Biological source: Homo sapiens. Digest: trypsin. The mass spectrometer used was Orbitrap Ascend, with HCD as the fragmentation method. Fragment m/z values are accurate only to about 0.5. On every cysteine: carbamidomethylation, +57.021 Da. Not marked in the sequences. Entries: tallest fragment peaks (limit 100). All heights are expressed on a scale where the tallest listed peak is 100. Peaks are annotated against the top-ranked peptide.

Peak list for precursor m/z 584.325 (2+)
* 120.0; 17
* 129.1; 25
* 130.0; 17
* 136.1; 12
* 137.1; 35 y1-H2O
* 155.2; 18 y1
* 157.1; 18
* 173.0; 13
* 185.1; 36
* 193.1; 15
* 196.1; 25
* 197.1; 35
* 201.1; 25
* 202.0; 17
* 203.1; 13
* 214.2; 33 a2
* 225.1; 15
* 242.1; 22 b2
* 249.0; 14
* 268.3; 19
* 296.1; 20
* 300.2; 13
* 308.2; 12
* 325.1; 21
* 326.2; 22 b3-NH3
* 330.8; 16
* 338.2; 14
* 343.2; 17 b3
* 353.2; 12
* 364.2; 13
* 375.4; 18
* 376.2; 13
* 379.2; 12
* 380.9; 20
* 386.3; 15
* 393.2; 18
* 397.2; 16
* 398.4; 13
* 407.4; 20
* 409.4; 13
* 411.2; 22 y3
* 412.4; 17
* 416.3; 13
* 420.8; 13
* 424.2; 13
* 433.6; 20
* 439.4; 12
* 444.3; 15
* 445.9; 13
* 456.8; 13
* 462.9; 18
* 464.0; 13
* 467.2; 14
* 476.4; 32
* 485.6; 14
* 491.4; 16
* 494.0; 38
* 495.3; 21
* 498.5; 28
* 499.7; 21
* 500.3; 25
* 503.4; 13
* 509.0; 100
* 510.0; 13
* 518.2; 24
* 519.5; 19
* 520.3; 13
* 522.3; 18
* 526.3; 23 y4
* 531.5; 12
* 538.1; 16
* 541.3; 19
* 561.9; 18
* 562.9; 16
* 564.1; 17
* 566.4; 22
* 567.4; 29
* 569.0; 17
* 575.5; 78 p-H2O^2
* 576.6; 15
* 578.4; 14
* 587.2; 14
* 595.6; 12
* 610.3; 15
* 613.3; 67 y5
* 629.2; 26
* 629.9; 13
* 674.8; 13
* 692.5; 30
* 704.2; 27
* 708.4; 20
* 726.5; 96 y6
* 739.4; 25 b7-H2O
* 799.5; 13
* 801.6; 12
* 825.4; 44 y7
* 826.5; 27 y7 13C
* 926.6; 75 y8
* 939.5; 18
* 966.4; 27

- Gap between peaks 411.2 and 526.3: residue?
  The gap equals 115.1 and corresponds to aspartate (D), which has a residue mass of 115.0.

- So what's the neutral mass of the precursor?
  Mass (neutral) 1166.635 Da, computed as (m/z − 1.00728) × 2.

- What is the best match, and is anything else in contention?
  QLTVLSDQQK(+8.01) (confidence 99%)

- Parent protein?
  Exportin-T (XPOT, O43592), residues 360 to 369.

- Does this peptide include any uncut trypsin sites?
  It has none.